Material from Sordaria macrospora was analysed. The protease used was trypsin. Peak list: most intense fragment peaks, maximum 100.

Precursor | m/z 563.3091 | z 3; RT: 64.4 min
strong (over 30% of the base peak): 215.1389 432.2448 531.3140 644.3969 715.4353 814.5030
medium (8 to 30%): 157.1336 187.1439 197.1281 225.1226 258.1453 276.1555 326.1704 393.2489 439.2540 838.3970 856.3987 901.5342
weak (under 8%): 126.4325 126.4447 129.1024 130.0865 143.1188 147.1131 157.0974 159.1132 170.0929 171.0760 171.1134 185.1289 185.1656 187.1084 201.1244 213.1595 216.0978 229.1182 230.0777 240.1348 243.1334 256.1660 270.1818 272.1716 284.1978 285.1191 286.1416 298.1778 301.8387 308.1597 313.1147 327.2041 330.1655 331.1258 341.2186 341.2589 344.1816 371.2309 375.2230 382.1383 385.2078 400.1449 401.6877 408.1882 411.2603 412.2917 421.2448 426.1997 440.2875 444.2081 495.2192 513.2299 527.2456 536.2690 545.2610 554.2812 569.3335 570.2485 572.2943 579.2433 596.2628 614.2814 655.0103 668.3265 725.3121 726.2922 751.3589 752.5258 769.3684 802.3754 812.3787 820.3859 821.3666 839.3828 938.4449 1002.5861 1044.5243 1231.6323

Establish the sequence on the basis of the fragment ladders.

The precursor sits at m/z 563.3091 with charge 3+, so the neutral mass is 1686.905 Da.

y ladder (C-terminus first), start = water + proton (19.018):
y1 147.1131: +128.0953 = K
y2 276.1555: +129.0424 = E
y3 375.2230: +99.0675 = V
y4 432.2448: +57.0218 = G
y5 531.3140: +99.0692 = V
y6 644.3969: +113.0829 = L/I
y7 715.4353: +71.0384 = A
y8 814.5030: +99.0677 = V
y9 901.5342: +87.0312 = S
y10 1002.5861: +101.0519 = T
What remains between the final y ion and the whole peptide (MH+)? 685.33 = a gap of unknown composition

b ladder, starting at 1.007 for a proton, read from the N-terminus:
b2 243.1334: +242.1261 = a gap (could be E + L/I, or K + N, in either order)
b3 344.1816: +101.0482 = T
b5 572.2943: +228.1127 = a gap (could be D + L/I, or E + V, or M + P, in either order)
b ion 1044.5243: +472.2300 = a gap of unknown composition

Across the two ladders, b 572.2943 to the complement of y 1002.5861: 114.04 = N

These singly charged ions give only part of the sequence: <gap 242.1261>T<gap 228.1127>NTSVALVGVEK. Mass does not tell L from I, so L stands for either.

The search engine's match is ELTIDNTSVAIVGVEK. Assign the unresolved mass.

EL weighs 242.127, for the gap of 242.1261.
ID weighs 228.111, for the gap of 228.1127.
Its calculated mass is 1686.904 Da, and the precursor gives 1686.905.

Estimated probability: 0.99
Identified fragments: 129.1024 y1-H2O; 130.0865 y1-NH3; 143.1188 internal-VA-CO; 147.1131 y1; 157.0974 internal-VG; 157.1336 internal-AI-CO; 159.1132 internal-SV-CO; 171.1134 internal-VA; 185.1289 internal-AI; 185.1656 internal-IV-CO; 187.1084 internal-SV; 201.1244 internal-ID-CO; 213.1595 internal-IV; 215.1389 a2; 216.0978 internal-NT; 225.1226 b2-H2O; 229.1182 internal-ID; 230.0777 internal-DN; 243.1334 b2; 256.1660 internal-VGV; 258.1453 y2-H2O; 270.1818 internal-IVG; 276.1555 y2; 284.1978 internal-VAI; 286.1416 internal-GVE; 313.1147 internal-DNT-H2O; 326.1704 b3-H2O; 330.1655 internal-TID; 331.1258 internal-DNT; 341.2186 internal-AIVG; 344.1816 b3; 371.2309 internal-SVAI; 375.2230 y3; 385.2078 internal-VGVE; 432.2448 y4; 439.2540 b4-H2O; 444.2081 internal-TIDN; 531.3140 y5; 554.2812 b5-H2O; 572.2943 b5; 644.3969 y6; 668.3265 b6-H2O; 715.4353 y7; 769.3684 b7-H2O; 814.5030 y8; 856.3987 b8-H2O; 901.5342 y9; 1002.5861 y10; 1044.5243 b10